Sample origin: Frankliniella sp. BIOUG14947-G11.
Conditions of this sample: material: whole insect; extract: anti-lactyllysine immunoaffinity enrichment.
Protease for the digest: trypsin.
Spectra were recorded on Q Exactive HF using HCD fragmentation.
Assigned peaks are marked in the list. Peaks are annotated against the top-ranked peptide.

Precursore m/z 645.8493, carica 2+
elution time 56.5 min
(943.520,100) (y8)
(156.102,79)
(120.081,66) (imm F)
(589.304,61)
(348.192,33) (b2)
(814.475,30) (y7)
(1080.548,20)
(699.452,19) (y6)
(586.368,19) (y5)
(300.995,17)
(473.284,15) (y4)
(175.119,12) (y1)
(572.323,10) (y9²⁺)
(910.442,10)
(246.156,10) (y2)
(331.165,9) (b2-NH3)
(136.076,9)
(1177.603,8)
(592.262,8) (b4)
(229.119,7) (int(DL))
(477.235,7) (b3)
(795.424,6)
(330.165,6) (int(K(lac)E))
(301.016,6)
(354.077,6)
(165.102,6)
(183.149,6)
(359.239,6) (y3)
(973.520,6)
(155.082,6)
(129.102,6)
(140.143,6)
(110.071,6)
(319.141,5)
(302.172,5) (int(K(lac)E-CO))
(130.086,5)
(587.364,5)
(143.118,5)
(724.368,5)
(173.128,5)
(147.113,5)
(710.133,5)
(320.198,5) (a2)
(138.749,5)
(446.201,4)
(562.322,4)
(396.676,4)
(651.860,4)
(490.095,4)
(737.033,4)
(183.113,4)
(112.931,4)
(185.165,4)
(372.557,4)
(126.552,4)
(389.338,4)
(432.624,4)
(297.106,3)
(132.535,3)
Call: FK(lac)EDLLNIAR
Probability: 90%
Mods: lactylation on K2
Share of listed intensity explained: 50%
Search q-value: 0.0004
From protein: T-complex protein 1 subunit beta (LOC113202193, A0A6J1RYR8)
Position in protein: 154-163
Stretches of unproven order: none